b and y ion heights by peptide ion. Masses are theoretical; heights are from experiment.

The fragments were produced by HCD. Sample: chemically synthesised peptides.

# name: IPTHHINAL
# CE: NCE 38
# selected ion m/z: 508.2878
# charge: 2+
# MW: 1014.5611
#MZ I ion
132.102 43.8 y1
203.139 37.6 y2
211.144 17.0 b2
293.658 25.0 b5++
312.192 2.2 b3
317.182 8.5 y3
350.200 6.5 b6++
407.222 18.6 b7++
430.266 2.8 y4
442.741 6.6 b8++
449.251 13.4 b4
451.746 21.5 y8++
567.325 49.4 y5
586.310 100.0 b5
699.394 9.5 b6
704.384 24.7 y6
805.432 26.0 y7
813.437 8.8 b7
884.474 6.4 b8
902.484 30.5 y8

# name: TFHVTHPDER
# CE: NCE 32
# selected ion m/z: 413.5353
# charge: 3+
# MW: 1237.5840
#MZ I ion
175.119 18.1 y1
249.123 3.4 b2
258.624 62.3 y4++
304.162 100.0 y2
327.154 14.7 y5++
362.182 0.8 b6++
377.678 4.9 y6++
386.182 17.5 b3
419.188 32.2 y3
427.212 9.1 y7++
485.251 6.6 b4
495.741 13.8 y8++
516.241 62.3 y4
569.275 4.7 y9++
586.298 3.8 b5
653.300 12.8 y5
754.348 43.0 y6
853.416 14.3 y7

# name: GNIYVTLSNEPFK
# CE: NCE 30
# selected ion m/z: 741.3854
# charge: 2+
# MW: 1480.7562
#MZ I ion
147.113 22.3 y1
172.072 61.7 b2
285.156 70.8 b3
294.181 8.6 y2
391.234 58.0 y3
448.219 17.6 b4
468.245 6.9 y8++
520.277 7.2 y4
547.287 6.7 b5
634.320 17.8 y5
648.335 6.9 b6
721.352 47.7 y6
834.436 33.5 y7
935.483 100.0 y8
1034.552 74.8 y9
1197.615 62.4 y10

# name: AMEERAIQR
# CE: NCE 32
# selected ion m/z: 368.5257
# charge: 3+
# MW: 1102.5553
#MZ I ion
175.119 32.3 y1
203.085 4.0 b2
303.178 13.7 y2
322.204 18.4 y5++
386.725 52.4 y6++
416.262 9.9 y3
451.246 100.0 y7++
487.299 22.5 y4
516.766 65.8 y8++
688.308 0.4 b6

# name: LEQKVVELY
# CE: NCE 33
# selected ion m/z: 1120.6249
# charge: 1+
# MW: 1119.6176
#MZ I ion
243.134 20.8 b2
295.165 2.0 y2
371.193 43.9 b3
499.287 28.8 b4
598.356 100.0 b5
697.424 45.5 b6
750.440 7.0 y6
826.467 26.0 b7
878.498 2.1 y7
939.551 13.0 b8

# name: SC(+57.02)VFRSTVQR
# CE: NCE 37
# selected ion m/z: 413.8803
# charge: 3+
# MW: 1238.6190
#MZ I ion
175.119 66.0 y1
248.070 20.3 b2
303.178 14.0 y2
347.138 1.2 b3
373.717 10.7 y6++
402.246 12.3 y3
447.251 61.4 y7++
496.785 100.0 y8++
503.294 10.6 y4
576.801 25.7 y9++
590.326 41.6 y5
650.308 1.5 b5
746.427 1.0 y6

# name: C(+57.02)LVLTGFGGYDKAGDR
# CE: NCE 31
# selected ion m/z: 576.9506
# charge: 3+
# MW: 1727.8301
#MZ I ion
175.119 15.1 y1
273.653 1.1 y5++
274.122 59.0 b2
331.167 0.6 y6++
347.167 6.9 y3
373.190 35.1 b3
412.698 0.7 y7++
418.204 11.7 y4
441.209 4.1 y8++
469.720 18.4 y9++
486.274 1.3 b4
543.254 20.2 y10++
546.299 16.0 y5
571.765 50.6 y11++
622.289 100.0 y12++
661.326 14.2 y6
678.831 71.5 y13++
720.353 3.1 b14++
728.365 55.4 y14++
784.907 3.3 y15++
824.390 6.3 y7
881.411 13.7 y8
938.433 39.1 y9
1085.501 7.5 y10
1142.522 16.8 y11
1183.545 0.8 b11
1243.570 13.8 y12